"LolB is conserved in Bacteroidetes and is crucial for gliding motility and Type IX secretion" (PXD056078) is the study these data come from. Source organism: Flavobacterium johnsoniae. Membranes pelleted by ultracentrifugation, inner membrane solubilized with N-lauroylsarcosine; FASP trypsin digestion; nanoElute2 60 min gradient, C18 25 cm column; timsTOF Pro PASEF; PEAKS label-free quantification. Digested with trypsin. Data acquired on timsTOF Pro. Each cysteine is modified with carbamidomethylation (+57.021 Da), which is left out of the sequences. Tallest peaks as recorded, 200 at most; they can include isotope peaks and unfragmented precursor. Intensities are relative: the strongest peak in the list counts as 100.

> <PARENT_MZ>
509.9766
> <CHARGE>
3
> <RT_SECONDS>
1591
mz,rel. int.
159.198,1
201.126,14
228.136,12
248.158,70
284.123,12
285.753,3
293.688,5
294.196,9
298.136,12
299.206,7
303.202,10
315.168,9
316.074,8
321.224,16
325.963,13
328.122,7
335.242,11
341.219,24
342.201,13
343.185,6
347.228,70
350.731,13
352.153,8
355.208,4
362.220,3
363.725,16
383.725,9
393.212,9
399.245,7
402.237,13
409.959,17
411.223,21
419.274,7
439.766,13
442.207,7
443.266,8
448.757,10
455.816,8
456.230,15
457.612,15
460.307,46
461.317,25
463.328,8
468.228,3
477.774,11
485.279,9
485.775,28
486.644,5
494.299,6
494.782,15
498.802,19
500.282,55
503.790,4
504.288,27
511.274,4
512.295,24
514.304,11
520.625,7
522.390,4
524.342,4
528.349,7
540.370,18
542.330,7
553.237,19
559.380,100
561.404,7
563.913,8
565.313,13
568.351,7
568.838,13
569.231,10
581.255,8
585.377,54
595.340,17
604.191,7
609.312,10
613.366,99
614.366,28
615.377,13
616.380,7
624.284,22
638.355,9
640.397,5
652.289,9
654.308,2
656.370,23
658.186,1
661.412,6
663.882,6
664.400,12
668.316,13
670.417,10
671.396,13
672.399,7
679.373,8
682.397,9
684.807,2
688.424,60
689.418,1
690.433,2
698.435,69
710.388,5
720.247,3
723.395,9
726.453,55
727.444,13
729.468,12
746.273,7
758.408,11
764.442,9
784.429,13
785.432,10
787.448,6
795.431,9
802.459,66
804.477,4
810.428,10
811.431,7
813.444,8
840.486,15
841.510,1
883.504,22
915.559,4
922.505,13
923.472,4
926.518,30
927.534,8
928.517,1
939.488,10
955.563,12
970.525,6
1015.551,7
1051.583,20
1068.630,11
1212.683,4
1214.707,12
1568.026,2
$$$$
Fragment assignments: 248.16 [y2]; 347.23 [y3]; 460.31 [y4]; 559.38 [y5]; 688.42 [y6]; 802.46 [y7]; 915.56 [y8]; 1214.71 [y11]; 500.28 [b5]; 613.37 [b6]; 726.45 [b7]; 363.73 [b7++]; 840.49 [b8]; 485.28 [b9++]; 670.42 [y6-H2O]; 671.40 [y6-NH3]; 727.44 [y13-NH3++]; 355.21 [b7-NH3++]; 1051.58 [b10-NH3]; 682.40 [b13-H2O++]; 315.17 [internal KGE]; 341.22 [internal ILN]; 342.20 [internal EVI]; 614.37 [b6 isotope]; 672.40 [y6-NH3 isotope]
Rank 1: GKKGEILNEVIVTK (0.99)
Modified residues: none
Chemical formula: C68H122N18O21
Calculated monoisotopic mass: 1526.9032 Da
Matched intensity: 41%
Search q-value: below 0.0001
Protein match: Iron complex outermembrane recepter protein (SAMN05444388_10520, A0A1M5NI94)
Position in protein: 36-49
Species: Flavobacterium johnsoniae
Order not shown by the fragments: G1-K3, G4-E5, T13-K14